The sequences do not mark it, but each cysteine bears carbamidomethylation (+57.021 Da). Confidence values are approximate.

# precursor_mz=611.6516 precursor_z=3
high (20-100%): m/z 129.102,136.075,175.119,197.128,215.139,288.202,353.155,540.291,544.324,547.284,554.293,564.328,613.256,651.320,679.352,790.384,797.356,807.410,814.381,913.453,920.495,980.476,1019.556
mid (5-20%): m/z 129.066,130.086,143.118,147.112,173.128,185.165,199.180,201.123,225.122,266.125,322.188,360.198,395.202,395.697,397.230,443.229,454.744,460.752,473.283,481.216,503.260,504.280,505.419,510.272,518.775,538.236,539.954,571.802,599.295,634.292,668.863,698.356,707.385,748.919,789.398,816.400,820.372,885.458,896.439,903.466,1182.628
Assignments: 175.119 y1 +R; 322.188 y2 +F; 564.328 y4 +NK; 679.352 y5 +D; 807.410 y6 +Q; 920.495 y7 +L; 460.752 y7 2+; 1019.556 y8 +V; 1182.628 y9 +Y; 539.954 y13 3+; 353.155 b3 +TNH; 481.216 b4 +Q; 538.236 b5 +G; 651.320 b6 +I; 814.381 b7 +Y; 913.453 b8 +V; 789.398 y6-H2O; 790.384 y6-NH3; 395.202 y6-H2O 2+; 395.697 y6-NH3 2+; 903.466 y7-NH3; 634.292 b6-NH3; 797.356 b7-NH3; 885.458 a8; 266.125 internal HQ; 504.280 internal YVLQ; 136.075 imm Y; 540.291 y13 3+ 13C
Proposed peptides:
  TNHQGIYVLQDNKFR	99%
PTMs: none | Molecular formula: C81H125N25O24 | Intensity explained: 54% | Bond coverage: 12 of 14 | Source protein: Trafficking protein particle complex subunit 6B (TRAPPC6B, Q86SZ2) | Taxon: Homo sapiens | Measured neutral mass: 1831.933 Da

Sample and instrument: Biological source: Homo sapiens. Sample details: material: extracellular vesicles from monocyte-derived macrophages. The digest was prepared with trypsin. Fragmentation method: HCD.